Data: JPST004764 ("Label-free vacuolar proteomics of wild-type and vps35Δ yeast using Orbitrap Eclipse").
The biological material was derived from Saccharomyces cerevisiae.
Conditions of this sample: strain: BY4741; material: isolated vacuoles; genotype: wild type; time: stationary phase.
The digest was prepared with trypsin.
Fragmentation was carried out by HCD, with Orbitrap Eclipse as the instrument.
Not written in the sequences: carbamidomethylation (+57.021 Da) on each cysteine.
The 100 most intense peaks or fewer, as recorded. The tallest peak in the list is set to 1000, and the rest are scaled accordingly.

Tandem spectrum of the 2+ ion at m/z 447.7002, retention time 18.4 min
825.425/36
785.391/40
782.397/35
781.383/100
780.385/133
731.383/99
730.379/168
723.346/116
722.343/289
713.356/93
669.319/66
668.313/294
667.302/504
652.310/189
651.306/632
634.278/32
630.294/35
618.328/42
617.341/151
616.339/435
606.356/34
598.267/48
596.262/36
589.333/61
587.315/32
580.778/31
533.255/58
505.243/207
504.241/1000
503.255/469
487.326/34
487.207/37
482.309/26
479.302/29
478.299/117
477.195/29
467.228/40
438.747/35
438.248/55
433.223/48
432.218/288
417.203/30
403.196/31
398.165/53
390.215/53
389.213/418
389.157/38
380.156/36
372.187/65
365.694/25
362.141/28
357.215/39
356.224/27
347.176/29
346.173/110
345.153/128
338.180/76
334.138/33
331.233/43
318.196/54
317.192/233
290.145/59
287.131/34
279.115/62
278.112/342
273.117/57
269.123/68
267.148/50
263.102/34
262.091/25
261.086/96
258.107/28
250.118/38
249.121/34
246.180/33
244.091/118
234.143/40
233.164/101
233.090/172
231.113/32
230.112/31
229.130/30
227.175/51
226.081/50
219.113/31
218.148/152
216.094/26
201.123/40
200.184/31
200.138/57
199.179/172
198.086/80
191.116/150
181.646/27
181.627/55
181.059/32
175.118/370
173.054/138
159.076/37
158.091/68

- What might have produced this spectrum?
  GDAFDVDR
Posterior probability: 99%

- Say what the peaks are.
  158.091 y1-NH3; 173.054 b2; 175.118 y1; 216.094 a3; 226.081 b3-H2O; 244.091 b3; 273.117 y2-NH3; 290.145 y2; 334.138 internal DAF; 372.187 y3-NH3; 389.213 y3; 390.215 y3 isotope; 477.195 internal FDVD; 487.207 y4-NH3; 504.241 y4; 505.243 y4 isotope; 634.278 y5-NH3; 651.306 y5; 652.310 y5 isotope; 722.343 y6; 723.346 y6 isotope

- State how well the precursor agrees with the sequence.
  Compared with the calculated m/z (447.7012), the error amounts to -2.3 ppm.

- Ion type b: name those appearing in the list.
  b2 and b3.